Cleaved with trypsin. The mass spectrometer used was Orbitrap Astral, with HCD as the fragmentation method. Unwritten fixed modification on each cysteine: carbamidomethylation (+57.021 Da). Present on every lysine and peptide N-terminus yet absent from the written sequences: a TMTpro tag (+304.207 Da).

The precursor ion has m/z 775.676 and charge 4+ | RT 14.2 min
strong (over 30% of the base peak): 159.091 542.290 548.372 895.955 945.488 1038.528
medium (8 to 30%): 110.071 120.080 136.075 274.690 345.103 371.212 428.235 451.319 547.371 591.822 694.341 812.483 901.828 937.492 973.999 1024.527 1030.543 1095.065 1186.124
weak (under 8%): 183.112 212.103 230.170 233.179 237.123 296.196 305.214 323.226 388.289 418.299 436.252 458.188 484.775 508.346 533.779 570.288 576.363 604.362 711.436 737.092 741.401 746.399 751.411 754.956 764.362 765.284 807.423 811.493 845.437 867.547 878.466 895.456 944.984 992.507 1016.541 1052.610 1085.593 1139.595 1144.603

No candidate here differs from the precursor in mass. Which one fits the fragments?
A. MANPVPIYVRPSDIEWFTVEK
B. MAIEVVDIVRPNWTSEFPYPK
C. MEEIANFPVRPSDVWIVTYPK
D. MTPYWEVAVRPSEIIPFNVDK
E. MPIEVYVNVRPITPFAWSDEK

Best fit: C

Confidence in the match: very strong
Peak labels:
immonium F	120.080
immonium Y	136.075
immonium W	159.091
y2^2	274.690
cleaved tag	305.214
b1	436.252
y1	451.319
y2	548.372
b3	694.341
y3	711.436
b10^2	746.399
b4	807.423
y4	812.483
b5	878.466
b13^2	895.955
b14^2	945.488
b6	992.507
b15^2	1038.528
b16^2	1095.065
b17^2	1144.603
b18-H2O^2	1186.124